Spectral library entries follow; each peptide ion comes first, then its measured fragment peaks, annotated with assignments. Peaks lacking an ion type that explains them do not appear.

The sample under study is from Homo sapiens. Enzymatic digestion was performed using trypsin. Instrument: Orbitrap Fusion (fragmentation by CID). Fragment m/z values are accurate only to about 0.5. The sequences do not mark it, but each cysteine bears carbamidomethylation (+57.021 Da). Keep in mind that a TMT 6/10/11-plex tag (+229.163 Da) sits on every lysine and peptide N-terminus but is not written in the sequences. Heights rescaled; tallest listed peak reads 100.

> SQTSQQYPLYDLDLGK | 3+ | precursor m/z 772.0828
376.35 34 y1
387.85 8 y5++
433.30 83 y2
434.21 13 y2 M+1
527.02 23 y7++ or b7++
546.34 25 y3 or b3
575.49 9 b8++
622.91 9 b9-H2O++ or y9-H2O++
631.96 35 y9++ or b9++
633.28 6 b4
661.38 29 y4
713.55 42 y10++ or b10++
743.30 6 b5-H2O
744.37 11 b5-NH3
827.46 38 b12++
871.53 27 y6-H2O
884.66 34 y13++ or b13++
889.50 43 y6
932.52 9 b14-H2O++
941.53 100 b14++
969.70 34 b15++
Assignment confidence: high